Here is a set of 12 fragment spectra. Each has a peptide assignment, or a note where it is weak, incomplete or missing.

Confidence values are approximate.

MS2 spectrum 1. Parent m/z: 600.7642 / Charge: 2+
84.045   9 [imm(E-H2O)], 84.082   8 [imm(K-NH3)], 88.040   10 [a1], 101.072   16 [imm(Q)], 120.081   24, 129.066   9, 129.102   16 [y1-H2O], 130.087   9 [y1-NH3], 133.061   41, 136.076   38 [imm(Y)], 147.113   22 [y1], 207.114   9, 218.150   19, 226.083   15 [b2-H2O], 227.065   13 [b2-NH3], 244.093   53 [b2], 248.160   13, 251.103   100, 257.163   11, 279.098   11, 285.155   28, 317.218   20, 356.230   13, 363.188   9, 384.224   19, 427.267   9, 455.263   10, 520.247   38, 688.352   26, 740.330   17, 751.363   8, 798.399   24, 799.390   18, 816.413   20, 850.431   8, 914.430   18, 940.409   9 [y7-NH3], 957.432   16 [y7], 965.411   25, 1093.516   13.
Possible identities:
#1 DQYEK(+43.01)M(+15.99)AEK 30%
#2 anything else 70%

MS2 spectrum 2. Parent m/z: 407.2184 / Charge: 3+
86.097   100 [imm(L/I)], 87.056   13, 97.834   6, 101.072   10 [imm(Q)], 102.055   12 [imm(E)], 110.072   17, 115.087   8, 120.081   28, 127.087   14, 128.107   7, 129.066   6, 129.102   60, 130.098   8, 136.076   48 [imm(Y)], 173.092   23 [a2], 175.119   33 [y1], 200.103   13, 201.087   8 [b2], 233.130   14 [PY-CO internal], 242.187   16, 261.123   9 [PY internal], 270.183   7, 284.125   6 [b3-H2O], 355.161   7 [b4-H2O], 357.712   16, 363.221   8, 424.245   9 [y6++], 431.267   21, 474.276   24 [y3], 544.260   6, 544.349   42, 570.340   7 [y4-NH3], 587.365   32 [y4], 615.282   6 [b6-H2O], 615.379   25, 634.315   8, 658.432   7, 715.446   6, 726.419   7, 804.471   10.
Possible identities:
#1 AETAPYLQK(+43.01)R 90%

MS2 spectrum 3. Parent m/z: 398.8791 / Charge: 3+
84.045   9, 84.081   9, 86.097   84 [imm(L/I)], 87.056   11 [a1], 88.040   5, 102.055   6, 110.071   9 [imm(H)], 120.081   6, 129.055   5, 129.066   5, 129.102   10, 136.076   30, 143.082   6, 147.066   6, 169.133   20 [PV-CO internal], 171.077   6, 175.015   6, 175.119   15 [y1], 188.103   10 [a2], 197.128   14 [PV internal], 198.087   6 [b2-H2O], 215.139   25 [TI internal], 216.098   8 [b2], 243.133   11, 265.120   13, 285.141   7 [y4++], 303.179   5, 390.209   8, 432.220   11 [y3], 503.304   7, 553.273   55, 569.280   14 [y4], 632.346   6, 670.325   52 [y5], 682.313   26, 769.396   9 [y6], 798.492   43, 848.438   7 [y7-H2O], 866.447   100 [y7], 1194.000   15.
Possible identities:
#1 NTIPVTHE(+57.02)AR 50%
#2 anything else 50%

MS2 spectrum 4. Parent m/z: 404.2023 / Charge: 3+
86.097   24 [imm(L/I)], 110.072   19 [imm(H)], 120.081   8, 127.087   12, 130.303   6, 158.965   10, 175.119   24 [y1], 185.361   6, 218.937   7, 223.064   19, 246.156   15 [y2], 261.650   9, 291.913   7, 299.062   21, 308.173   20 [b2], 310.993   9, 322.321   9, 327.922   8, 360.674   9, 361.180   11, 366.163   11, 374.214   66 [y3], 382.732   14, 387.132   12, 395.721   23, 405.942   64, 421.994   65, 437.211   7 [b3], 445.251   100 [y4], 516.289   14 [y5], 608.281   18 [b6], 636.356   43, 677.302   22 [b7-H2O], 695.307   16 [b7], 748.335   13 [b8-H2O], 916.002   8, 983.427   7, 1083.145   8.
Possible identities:
#1 (+57.02)-IHEGGGSAAQAR 35%
#2 IH(+57.02)EGGGSAAQAR 35%
#3 anything else 30%

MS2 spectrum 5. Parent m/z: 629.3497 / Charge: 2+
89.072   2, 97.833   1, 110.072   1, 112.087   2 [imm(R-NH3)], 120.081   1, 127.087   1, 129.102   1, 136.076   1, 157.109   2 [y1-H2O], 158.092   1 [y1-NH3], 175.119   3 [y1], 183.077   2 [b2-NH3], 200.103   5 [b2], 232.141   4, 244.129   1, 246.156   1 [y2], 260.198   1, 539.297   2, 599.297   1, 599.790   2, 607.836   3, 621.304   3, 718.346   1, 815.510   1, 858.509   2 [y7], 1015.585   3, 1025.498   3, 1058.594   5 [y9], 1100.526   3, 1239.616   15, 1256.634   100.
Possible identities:
#1 AQAETNK(+43.01)ILAR 35%
#2 anything else 65%

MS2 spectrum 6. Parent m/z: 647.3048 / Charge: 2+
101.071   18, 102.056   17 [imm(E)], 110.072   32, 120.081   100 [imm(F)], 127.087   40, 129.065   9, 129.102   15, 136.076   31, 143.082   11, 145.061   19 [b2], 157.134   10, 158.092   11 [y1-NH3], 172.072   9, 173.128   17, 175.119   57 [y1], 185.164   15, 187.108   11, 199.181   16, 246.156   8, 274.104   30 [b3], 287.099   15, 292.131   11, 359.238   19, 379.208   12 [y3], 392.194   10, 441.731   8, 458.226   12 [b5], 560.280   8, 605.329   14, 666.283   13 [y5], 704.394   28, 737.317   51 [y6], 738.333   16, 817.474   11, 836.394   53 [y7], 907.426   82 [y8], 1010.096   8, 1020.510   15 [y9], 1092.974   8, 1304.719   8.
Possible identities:
#1 SGELAVADD(+57.02)FGR 40%
#2 SGELAVAD(+57.02)DFGR 35%
#3 anything else 25%

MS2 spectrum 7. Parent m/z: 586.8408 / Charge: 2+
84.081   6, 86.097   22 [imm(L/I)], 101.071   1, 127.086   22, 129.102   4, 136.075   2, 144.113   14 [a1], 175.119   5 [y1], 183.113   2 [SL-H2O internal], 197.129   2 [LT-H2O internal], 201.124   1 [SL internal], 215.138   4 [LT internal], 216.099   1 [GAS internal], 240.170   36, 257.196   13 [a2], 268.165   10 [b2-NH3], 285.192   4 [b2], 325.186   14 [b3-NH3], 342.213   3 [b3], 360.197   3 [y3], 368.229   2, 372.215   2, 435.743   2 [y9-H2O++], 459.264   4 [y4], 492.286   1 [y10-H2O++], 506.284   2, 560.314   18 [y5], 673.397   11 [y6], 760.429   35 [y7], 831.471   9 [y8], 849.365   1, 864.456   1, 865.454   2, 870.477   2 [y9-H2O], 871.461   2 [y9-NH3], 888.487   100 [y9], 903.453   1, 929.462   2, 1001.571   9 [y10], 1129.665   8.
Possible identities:
#1 K(+43.01)LGASLTVNAR 90%

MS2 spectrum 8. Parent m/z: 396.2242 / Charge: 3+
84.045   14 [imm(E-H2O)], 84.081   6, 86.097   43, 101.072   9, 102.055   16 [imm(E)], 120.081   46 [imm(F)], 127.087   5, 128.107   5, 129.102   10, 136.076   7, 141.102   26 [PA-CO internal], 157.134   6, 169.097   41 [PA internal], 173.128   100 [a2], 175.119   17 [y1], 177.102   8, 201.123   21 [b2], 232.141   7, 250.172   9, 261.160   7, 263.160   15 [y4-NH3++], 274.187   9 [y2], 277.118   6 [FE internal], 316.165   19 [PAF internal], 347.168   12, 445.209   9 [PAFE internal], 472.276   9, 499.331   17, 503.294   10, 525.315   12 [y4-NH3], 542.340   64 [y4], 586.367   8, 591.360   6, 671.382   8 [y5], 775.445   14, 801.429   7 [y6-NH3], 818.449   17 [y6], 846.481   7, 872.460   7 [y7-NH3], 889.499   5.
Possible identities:
#1 TVPAFEPK(+43.01)VR 90%

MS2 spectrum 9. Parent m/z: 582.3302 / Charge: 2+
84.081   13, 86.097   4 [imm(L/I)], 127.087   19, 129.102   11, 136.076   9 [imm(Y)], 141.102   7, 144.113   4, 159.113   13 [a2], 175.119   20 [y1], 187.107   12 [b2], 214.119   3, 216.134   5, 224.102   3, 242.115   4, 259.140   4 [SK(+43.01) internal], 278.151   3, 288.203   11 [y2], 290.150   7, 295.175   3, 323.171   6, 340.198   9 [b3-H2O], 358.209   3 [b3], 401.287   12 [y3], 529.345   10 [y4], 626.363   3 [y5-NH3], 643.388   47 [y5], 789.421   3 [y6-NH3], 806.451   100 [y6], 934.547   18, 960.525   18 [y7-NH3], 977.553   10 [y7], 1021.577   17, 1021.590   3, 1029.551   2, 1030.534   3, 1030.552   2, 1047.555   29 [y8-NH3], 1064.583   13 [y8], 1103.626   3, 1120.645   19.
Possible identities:
#1 VSK(+43.01)YNQLLR 90%

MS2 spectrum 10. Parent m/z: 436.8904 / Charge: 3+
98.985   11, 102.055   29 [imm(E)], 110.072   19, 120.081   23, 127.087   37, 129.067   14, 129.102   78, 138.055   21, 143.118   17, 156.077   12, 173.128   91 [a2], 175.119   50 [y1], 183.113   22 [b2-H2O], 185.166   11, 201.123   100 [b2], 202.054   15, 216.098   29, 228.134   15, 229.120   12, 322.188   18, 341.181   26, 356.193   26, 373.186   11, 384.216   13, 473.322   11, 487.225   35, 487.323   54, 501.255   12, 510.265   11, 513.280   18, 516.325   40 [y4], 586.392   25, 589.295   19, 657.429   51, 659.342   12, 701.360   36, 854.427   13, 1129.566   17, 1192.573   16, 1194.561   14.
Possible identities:
#1 SIAM(+15.99)GSTEGLK(+43.01)R 40%
#2 anything else 60%

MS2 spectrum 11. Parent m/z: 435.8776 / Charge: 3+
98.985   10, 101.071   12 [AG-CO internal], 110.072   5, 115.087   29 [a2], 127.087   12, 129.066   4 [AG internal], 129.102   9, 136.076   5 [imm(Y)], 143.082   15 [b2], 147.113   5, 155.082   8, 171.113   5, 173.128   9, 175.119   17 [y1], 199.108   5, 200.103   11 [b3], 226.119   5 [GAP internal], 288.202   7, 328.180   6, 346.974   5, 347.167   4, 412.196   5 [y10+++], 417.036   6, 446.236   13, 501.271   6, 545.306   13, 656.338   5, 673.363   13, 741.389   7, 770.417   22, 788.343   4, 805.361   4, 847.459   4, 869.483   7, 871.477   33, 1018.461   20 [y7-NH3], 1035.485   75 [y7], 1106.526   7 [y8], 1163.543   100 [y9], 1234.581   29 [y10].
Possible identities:
#1 AAGAPEE(+57.02)EYRR 25%
#2 AAGAPEEE(+57.02)YRR 25%
#3 AAGAPE(+57.02)EEYRR 25%
#4 anything else 25%

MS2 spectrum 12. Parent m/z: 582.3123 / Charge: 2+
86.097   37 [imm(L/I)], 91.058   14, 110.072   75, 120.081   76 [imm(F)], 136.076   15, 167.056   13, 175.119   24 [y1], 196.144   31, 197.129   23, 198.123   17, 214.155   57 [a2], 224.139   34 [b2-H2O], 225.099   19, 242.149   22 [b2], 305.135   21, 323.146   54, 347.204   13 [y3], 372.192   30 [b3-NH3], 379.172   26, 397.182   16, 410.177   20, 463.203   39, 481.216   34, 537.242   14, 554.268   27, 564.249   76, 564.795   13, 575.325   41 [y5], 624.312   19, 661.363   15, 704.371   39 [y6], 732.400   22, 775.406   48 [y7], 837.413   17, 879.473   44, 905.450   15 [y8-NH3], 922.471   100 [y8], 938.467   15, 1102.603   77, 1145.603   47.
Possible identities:
#1 QLFAEGK(+43.01)ATR 90%

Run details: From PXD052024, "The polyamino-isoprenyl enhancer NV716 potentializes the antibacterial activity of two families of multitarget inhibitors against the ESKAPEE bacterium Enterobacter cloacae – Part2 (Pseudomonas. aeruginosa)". Species of origin: Pseudomonas aeruginosa BWHPSA046. Digestion of the proteins employed trypsin. Spectra were acquired on Q Exactive Plus. Multiply charged fragments may be listed at their singly charged m/z, since the data were charge-deconvoluted.